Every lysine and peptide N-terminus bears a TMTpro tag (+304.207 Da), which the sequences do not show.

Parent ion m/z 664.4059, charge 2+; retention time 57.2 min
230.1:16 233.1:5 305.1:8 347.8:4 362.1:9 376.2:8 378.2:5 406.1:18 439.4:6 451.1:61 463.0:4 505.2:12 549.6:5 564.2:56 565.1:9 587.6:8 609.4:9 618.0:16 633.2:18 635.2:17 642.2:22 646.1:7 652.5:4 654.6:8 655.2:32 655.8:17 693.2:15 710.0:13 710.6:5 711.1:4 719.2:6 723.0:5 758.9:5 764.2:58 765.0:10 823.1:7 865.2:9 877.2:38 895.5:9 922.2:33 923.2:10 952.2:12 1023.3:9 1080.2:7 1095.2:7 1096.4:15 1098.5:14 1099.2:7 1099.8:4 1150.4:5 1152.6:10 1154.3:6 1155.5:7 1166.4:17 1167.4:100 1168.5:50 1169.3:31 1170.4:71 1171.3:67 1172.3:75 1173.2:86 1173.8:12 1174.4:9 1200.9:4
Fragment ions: 451.1: y1+ +K | 564.2: y2+ +L | 693.2: y3+ +E | 865.2: y5+ +TA | 922.2: y6+ +G | 406.1: b1+ +T | 463.0: b2+ +G | 635.2: b4+ +TA | 877.2: b6+ +EL | 378.2: a1+ | 764.2: y4+ or b5+ | 655.2: parent-H2O++ | 565.1: y2+ isotope | 923.2: y6+ isotope
Leading candidate: TGTAELK
Probability: 98%
Modified residues: only the fixed ones | Molecular formula: C46[13C]14H104N10[15N]4O18 | Theoretical neutral mass: 1326.8004 Da | Precursor error: -2.4 ppm | Share of listed intensity explained: 29% | Observed mass: 1326.797 Da | Order taken from the database: T3-A4

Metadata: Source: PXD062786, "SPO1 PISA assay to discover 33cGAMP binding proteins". Sample origin: Bacillus phage SPO1. Sample conditions: material: phage-infected cell lysate; extract: soluble protein after heat treatment (PISA); multiplexed conditions: buffer control, 3′3′-cGAMP 200 µM, 3′3′-cGG 200 µM; heat gradient 48–58 °C. The enzyme used for digestion was trypsin. The fragmentation method was CID, and the measurements were made on Orbitrap Eclipse. Expect fragment mass errors of up to 0.5 m/z.